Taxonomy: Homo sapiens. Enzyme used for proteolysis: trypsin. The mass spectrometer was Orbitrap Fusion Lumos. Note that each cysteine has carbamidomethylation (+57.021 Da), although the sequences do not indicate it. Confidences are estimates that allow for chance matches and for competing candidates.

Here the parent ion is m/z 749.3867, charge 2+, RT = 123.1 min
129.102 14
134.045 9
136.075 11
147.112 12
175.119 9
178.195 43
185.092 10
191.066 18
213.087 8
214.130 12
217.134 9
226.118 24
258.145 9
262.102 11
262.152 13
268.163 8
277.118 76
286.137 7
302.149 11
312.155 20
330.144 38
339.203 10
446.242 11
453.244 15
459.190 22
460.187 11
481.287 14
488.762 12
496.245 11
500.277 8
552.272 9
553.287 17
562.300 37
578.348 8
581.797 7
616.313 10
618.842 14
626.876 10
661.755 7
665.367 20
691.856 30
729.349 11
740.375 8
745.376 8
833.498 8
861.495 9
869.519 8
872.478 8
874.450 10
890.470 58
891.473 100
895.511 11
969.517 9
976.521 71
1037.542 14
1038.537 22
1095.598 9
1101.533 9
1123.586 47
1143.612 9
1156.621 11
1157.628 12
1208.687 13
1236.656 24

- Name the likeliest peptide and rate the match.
  GRPGLPSPVDFLAGD (prob. 0.99)

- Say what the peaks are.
  976.521  b10
1123.586  b11
562.300  b11^2
1236.656  b12
665.367  b7
312.155  PVD internal
191.066  y2
553.287  b11-H2O^2
618.842  b12^2
481.287  b5
488.762  b10^2
214.130  b2
262.102  y3
1095.598  a11
134.045  y1
861.495  b9
578.348  b6
740.375  precursor-H2O^2
833.498  a9
268.163  PGL internal